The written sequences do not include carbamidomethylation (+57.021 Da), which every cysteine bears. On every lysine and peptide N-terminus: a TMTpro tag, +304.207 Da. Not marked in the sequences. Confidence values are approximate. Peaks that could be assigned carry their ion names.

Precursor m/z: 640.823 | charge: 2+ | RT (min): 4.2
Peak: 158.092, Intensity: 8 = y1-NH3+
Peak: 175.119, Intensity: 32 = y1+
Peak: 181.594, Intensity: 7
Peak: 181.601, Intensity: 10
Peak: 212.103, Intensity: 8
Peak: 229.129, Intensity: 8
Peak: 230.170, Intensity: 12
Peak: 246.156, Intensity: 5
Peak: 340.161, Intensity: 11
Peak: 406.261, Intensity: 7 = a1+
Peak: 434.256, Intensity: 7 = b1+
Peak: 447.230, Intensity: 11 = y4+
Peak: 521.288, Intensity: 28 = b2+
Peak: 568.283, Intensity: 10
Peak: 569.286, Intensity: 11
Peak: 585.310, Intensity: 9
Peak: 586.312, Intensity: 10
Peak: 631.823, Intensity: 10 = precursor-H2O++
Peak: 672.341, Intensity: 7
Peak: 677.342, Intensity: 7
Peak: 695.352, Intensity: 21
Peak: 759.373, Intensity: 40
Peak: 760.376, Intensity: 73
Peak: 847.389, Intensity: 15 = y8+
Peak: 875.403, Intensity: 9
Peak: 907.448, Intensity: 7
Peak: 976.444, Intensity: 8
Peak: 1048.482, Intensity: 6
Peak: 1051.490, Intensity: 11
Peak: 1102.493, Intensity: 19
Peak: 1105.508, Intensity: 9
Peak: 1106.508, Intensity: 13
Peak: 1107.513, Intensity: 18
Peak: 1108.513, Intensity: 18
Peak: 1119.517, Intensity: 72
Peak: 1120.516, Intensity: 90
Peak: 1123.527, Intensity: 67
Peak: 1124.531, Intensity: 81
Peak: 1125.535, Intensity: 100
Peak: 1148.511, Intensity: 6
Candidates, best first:
1. ESPSEQGSR, very likely
PTMs: only the fixed ones
Matched intensity: 13%
Backbone bonds with an ion: 4 of 8
Protein match: Calmin (Clmn, Q8C5W0)
Position in protein: 316-324
Neutral mass: 1279.631 Da
Probable second peptide in the scan: TDSSPNQAR, charge 2, m/z 640.33; its peaks: 246.16 = y2+, 585.31 = y5+, 672.34 = y6+, 695.35 = b4+, 759.37 = y7+

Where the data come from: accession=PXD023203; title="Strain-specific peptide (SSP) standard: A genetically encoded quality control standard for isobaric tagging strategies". The origin of the sample is Mus musculus. Mouse liver proteins digested with trypsin, peptides labelled with TMTpro 16-plex, pooled 1:1 across channels, C18 SPE; Orbitrap Eclipse LC-MS with hrMS2, SPS-MS3 or RTS-MS3 acquisition, with or without FAIMS. Recorded for this sample: material: liver; mixed channels: liver from 8 mouse strains (129S1/SvImJ, A/J, C57BL/6J, CAST/EiJ, NOD/ShiLtJ, NZO/HlLtJ, PWK/PhJ, WSB/EiJ). Protease for the digest: trypsin. Spectra were recorded on Orbitrap Eclipse using HCD fragmentation.